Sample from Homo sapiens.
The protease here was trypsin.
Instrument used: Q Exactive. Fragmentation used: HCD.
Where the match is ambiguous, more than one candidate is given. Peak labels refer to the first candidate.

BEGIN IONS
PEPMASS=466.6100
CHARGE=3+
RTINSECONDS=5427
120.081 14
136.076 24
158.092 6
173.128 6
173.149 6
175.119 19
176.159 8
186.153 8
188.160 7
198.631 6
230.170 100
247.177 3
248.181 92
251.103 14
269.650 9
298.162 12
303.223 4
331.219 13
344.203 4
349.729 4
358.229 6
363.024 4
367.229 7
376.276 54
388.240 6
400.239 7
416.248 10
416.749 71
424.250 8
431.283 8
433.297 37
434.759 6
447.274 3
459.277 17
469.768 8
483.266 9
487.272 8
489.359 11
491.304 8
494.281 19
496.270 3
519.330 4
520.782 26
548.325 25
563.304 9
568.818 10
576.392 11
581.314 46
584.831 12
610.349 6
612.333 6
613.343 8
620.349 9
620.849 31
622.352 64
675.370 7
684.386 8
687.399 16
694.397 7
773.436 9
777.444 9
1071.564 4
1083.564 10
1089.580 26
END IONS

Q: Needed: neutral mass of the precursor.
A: 1396.808 Da, where the mass equals 3 times (m/z − 1.00728).

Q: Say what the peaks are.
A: intact tag (230.170), b5-H2O²⁺ (416.749), y1 (376.276), b3 (581.314), y2 (433.297), y3 (548.325), Imm-Y (136.076), b2 (494.281), y4-NH3 (687.399), b1 (331.219), b6²⁺ (483.266), b3-H2O (563.304), b4 (694.397), y4-NH3²⁺ (344.203), a1 (303.223)

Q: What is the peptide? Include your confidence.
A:
1. (tmt)-TYSIRDGK(tmt)	firm

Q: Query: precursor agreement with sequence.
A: The theoretical value, m/z 466.6099, yields a relative error of +0.1 ppm.

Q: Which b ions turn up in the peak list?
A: b1, b2, b3, b4 and b6.

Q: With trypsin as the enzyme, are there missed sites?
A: 1 missed, following R5.

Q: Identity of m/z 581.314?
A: For m/z 581.314, the assignment is b3: the first 3 residues (TYS), charge 1+.